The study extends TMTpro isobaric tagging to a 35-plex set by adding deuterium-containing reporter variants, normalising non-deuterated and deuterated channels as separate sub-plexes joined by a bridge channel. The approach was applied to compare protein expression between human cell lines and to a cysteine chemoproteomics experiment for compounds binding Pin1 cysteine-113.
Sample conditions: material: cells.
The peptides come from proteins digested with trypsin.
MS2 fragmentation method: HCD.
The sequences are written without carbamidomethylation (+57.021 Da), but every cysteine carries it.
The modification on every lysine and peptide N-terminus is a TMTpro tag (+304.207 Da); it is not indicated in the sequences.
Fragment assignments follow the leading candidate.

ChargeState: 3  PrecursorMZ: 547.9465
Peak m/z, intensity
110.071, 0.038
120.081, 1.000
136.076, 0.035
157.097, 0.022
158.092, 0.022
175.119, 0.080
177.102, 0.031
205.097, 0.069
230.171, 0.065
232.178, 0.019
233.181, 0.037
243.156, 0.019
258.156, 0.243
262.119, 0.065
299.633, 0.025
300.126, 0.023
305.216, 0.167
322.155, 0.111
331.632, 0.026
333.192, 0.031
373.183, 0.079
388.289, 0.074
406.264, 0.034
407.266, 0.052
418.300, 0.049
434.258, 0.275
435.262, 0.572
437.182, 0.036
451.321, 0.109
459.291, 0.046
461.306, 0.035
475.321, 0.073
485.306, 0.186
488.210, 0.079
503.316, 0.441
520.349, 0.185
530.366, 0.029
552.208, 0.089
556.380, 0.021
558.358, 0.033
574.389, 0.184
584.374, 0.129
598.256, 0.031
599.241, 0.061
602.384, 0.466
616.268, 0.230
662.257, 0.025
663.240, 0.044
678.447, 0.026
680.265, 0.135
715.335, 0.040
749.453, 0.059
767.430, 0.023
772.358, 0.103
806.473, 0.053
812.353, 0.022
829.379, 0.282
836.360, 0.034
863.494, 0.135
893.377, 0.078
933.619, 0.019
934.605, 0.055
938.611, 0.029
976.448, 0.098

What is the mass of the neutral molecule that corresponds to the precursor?
1640.818 Da, found by subtracting 1.00728 from the m/z and multiplying the difference by 3.

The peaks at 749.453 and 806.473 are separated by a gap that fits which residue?
A residue mass of 57.021, that of glycine (G), matches the observed gap of 57.020.

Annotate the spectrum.
120.08: imm. F
602.38: b3
503.32: b2
829.38: y8-CH4SO
258.16: y2-CH4SO
616.27: y5-CH4SO
485.31: b2-H2O
574.39: a3
305.22: cleaved tag
863.49: b6
680.27: y5
584.37: b3-H2O
322.16: y2
772.36: y7-CH4SO
976.45: y9-CH4SO
552.21: y4
175.12: y1
373.18: y3-CH4SO
488.21: y4-CH4SO
893.38: y8
475.32: a2
205.10: internal FG
262.12: internal FGG
749.45: b4
806.47: b5
663.24: y5-NH3
715.34: y6-CH4SO
437.18: y3
836.36: y7
177.10: internal FG-CO
331.63: y5-H2O^2+
662.26: y5-H2O
157.10: internal GV
158.09: y1-NH3

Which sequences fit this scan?
PTVFGGVQDDM(+15.99)R, 99%

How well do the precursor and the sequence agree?
A theoretical m/z of 547.9457 puts the error at +1.4 ppm.

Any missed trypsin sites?
No missed sites.